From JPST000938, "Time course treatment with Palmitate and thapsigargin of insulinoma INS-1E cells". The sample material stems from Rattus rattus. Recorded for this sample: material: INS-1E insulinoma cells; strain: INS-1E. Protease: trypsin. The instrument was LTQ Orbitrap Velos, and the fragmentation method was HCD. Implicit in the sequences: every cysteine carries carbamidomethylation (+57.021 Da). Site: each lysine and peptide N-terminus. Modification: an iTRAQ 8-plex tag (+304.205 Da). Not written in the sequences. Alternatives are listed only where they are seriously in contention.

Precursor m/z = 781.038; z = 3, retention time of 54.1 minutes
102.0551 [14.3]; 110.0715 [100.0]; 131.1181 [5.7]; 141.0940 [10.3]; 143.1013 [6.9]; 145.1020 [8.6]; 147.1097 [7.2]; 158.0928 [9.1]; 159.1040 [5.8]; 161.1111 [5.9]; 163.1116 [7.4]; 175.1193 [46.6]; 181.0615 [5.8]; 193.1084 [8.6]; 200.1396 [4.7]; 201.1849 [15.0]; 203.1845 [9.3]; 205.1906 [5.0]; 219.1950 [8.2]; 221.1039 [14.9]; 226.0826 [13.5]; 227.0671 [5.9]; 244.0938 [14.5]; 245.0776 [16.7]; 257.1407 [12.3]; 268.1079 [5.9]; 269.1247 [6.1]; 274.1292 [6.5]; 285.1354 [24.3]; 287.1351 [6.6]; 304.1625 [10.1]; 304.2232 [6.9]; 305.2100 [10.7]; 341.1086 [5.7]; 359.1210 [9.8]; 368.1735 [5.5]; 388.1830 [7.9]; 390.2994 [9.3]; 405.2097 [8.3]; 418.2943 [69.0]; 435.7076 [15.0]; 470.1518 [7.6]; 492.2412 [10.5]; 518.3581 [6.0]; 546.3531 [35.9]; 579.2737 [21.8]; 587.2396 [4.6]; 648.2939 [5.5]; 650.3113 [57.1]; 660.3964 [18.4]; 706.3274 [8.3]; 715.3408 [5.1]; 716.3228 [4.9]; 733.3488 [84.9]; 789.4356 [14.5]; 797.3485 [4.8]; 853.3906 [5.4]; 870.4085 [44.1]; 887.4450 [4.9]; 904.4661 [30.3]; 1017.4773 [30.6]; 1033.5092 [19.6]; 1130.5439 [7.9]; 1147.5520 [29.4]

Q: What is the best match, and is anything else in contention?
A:
  LQNEDENIFHM[Oxidation]ASSTER (0.99)

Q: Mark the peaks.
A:
imm. H 110.0715
y7-64 733.3488
b1 418.2943
y6 650.3113
y1 175.1193
y8-64 870.4085
b2 546.3531
y9-64 1017.4773
b5 904.4661
b7 1147.5520
FH internal 285.1354
y5 579.2737
b6 1033.5092
b3 660.3964
ED internal 245.0776
NE internal 244.0938
b4 789.4356
imm. E 102.0551
NE-18 internal 226.0826
FH-28 internal 257.1407
whole tag 305.2100
y4 492.2412
y2 304.1625
NED internal 359.1210
a1 390.2994
y1-17 158.0928
y3 405.2097
y3-17 388.1830
y10-64 1130.5439
y2-17 287.1351
a2 518.3581
ED-18 internal 227.0671
NED-18 internal 341.1086
b5-17 887.4450
y7 797.3485

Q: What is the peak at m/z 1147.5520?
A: m/z: 1147.5520 | Ion: b7 | Description: the first 7 residues (LQNEDEN), charge 1+

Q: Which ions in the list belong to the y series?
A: y1, y2, y3, y4, y5, y6 and y7.

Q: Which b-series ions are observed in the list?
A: b1, b2, b3, b4, b5, b6 and b7.